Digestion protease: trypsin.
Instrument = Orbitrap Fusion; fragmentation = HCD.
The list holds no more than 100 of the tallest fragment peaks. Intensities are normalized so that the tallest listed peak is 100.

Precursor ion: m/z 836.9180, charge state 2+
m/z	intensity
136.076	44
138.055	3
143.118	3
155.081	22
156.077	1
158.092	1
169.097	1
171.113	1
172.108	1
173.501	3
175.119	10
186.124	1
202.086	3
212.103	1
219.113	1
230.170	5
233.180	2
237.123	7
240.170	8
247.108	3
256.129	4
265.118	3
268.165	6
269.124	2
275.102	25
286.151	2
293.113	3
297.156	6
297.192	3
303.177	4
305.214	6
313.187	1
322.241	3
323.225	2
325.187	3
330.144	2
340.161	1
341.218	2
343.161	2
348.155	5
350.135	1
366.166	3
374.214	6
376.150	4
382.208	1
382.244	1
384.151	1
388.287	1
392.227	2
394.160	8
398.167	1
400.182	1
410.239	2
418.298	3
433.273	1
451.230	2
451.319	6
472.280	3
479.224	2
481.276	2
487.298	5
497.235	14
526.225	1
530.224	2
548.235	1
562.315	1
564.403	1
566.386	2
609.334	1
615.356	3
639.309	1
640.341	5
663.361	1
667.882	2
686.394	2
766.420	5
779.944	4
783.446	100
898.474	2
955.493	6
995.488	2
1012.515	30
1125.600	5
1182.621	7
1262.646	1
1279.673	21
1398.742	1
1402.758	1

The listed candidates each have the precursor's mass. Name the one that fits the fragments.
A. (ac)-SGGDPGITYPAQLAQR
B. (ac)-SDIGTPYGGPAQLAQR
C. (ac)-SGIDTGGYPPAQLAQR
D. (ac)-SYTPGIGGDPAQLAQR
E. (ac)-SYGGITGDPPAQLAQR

D, which is (ac)-SYTPGIGGDPAQLAQR.

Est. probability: 99%
Labelled peaks: 136.076 = Y immonium; 143.118 = int. GI-CO; 155.081 = int. PG; 158.092 = y1-NH3; 169.097 = int. PA; 171.113 = int. GI; 175.119 = y1; 256.129 = int. TPG; 265.118 = a2; 268.165 = int. PGI; 275.102 = b2-H2O; 286.151 = y2-NH3; 293.113 = b2; 297.156 = int. PAQ; 303.177 = y2; 313.187 = int. AQL; 325.187 = int. PGIG; 343.161 = int. IGGD; 366.166 = a3; 374.214 = y3; 376.150 = b3-H2O; 382.208 = int. PGIGG; 394.160 = b3; 410.239 = int. PAQL; 481.276 = int. PAQLA; 487.298 = y4; 497.235 = int. PGIGGD; 530.224 = b5-H2O; 548.235 = b5; 609.334 = int. PAQLAQ; 615.356 = y5; 640.341 = y13(2+); 686.394 = y6; 766.420 = y7-NH3; 783.446 = y7; 898.474 = y8; 955.493 = y9; 995.488 = y10-NH3; 1012.515 = y10; 1125.600 = y11; 1182.621 = y12; 1262.646 = y13-NH3; 1279.673 = y13